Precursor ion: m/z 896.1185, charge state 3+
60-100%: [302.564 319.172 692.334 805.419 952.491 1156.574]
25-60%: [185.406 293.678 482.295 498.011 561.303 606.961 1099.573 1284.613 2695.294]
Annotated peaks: y3 319.172, y5 561.303, y6 692.334, y7 805.419, y8 952.491, y9 1099.573, y10 1156.574, y24-NH3^2 1284.613, b5-H2O 482.295
Candidate sequences:
1) TALTILSQATADSEQGFFLMIEGSR	strong
Elemental formula: C117H188N30O40S; Precursor error: +0.6 ppm; Intensity explained: 67%; Bond coverage: 7 of 24; Observed mass: 2685.334 Da

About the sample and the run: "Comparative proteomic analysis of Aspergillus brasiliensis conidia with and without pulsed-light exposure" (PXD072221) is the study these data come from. The sample originates from Aspergillus brasiliensis CBS 101740. Recorded for this sample: strain: CBS 101740; material: conidia; treatment: pulsed light; dose: 1.24 J/cm2. Proteins were digested with trypsin. Instrument: Q Exactive HF.